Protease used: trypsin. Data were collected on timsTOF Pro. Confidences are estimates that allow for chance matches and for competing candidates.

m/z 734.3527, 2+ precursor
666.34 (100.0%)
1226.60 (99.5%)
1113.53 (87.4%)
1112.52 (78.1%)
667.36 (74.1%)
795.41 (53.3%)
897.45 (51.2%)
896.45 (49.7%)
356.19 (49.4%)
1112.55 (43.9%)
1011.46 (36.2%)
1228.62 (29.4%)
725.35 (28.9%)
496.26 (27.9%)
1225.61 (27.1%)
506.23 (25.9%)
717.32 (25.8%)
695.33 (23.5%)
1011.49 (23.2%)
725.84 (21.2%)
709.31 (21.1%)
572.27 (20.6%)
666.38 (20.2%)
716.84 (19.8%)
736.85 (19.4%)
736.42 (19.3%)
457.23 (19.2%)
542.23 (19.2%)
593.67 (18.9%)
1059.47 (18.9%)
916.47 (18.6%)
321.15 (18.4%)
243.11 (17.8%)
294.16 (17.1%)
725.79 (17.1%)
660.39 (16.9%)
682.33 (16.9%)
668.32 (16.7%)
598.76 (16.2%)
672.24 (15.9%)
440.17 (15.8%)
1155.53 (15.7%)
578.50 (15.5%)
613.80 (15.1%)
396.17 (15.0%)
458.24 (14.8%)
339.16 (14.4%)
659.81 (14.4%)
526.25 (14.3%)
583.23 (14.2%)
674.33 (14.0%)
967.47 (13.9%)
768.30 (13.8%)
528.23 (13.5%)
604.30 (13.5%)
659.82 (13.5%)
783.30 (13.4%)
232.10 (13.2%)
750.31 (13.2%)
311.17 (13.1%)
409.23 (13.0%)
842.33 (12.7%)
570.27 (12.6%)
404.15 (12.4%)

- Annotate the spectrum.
  409.23 y3 +HPR | 496.26 y4 +S | 795.41 y7 +EGI | 896.45 y8 +T | 1011.49 y9 +D | 1112.52 y10 +T | 1225.61 y11 +I | 243.11 b2 +NQ | 356.19 b3 +I | 457.23 b4 +T | 572.27 b5 +D | 1059.47 b10 | 604.30 y11-H2O²⁺ | 668.32 y12-H2O²⁺ | 339.16 b3-NH3 | 842.33 b8-NH3 | 725.35 p-H2O²⁺ | 725.84 p-NH3²⁺ | 897.45 y8 M+1 | 1113.53 y10 M+1

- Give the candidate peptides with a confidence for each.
  NQITDTEGISHPR (prob. 99%)

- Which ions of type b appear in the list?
  b2, b3, b4, b5 and b10.

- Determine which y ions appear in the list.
  y3, y4, y7, y8, y9, y10 and y11.